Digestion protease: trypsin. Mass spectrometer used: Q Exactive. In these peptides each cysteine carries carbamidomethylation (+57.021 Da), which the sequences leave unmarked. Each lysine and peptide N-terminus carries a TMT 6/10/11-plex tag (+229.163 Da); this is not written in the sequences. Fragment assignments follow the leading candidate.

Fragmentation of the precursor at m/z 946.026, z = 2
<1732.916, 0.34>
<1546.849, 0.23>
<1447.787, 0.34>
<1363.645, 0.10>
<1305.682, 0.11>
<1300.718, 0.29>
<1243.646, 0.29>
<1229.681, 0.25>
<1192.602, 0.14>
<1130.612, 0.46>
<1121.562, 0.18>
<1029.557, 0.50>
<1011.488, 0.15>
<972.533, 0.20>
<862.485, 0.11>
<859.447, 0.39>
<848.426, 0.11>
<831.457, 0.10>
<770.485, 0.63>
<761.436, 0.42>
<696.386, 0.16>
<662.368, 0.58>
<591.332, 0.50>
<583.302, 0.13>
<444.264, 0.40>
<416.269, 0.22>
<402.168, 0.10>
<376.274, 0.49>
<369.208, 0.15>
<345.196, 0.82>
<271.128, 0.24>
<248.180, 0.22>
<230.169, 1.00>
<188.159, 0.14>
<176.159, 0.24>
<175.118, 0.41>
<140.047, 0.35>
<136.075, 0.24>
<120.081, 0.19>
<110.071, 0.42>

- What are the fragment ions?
  imm. F 120.08; y1 175.12; whole tag 230.17; b1 345.20; b2 444.26; b3 591.33; b4 662.37; b5 761.44; y7 770.49; b6 862.49; y10 1029.56; b9 1121.56; y11 1130.61; b10 1192.60; y12 1229.68; y13 1300.72; b11 1305.68; y14 1447.79; y15 1546.85

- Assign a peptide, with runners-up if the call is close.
  #1 N(deam)VFAVTSGDALVAQLR	99%

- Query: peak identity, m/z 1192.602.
  Ion: b10. m/z: 1192.602. Corresponds to the first 10 residues (NVFAVTSGDA), charge 1+.

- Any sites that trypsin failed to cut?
  No.